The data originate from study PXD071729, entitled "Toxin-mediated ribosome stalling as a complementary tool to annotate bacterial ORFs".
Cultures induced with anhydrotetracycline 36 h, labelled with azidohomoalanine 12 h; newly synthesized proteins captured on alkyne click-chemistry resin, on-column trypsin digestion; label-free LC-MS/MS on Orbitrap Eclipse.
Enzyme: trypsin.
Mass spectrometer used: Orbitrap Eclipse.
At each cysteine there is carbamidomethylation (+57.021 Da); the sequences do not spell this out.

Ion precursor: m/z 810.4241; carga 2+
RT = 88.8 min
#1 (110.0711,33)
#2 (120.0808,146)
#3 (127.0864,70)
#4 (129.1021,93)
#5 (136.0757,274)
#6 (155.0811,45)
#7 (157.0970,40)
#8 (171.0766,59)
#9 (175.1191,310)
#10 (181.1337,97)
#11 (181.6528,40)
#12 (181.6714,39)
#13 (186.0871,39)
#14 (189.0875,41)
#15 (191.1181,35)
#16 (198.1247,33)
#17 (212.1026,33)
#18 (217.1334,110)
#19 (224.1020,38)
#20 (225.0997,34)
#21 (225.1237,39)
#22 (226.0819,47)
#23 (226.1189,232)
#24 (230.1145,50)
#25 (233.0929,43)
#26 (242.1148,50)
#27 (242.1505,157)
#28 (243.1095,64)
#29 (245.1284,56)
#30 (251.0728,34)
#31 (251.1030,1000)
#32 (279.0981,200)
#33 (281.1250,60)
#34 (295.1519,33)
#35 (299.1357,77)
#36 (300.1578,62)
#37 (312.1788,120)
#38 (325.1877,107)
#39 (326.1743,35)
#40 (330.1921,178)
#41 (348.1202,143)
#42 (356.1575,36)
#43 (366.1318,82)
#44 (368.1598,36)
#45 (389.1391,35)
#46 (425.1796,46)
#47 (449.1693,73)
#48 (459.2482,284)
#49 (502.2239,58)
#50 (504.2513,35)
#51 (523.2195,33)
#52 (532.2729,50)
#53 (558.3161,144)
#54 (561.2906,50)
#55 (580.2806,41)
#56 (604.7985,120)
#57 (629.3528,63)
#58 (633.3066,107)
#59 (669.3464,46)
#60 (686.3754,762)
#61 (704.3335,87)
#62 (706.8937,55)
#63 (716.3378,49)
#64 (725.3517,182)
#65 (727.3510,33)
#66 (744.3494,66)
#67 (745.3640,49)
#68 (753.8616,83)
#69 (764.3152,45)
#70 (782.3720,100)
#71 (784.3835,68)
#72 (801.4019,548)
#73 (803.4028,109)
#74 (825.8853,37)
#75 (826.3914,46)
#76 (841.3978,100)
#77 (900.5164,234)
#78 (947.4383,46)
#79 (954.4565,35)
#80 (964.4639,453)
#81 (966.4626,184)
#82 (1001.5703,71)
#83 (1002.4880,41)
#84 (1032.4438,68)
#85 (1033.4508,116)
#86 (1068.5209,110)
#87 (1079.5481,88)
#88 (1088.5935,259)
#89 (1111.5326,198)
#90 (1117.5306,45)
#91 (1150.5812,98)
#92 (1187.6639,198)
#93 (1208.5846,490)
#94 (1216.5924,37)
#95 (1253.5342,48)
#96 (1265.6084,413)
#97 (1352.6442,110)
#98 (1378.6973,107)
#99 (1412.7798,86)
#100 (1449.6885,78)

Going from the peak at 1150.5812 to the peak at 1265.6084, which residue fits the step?
The gap is 115.0272, which matches aspartate (D), residue mass 115.0269.

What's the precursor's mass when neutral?
From (m/z − 1.00728) × 2 we get 1618.834 Da.

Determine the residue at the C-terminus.
The residue is arginine (R).

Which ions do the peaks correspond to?
Y immonium 136.0757
y1 175.1191
b2-NH3 225.1237
b2 242.1505
internal IDA 300.1578
y4 504.2513
y6 704.3335
y13-NH3++ 745.3640
y7 803.4028
y8 966.4626
y9 1079.5481
y10 1150.5812
y11 1265.6084
y12 1378.6973

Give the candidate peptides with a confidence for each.
IQIDALYVAENSQR, 99%
Probable second peptide in the scan: DYSTQNASGGPSGPFYDGAVFHR, 3+, precursor 810.70. Ions: b2 279.0981, y2 312.1788, b3 366.1318, y3 459.2482, y4 558.3161, y5 629.3528, y6 686.3754, y7 801.4019, y8 964.4639, y9 1111.5326, y10 1208.5846, y12 1352.6442, y13 1449.6885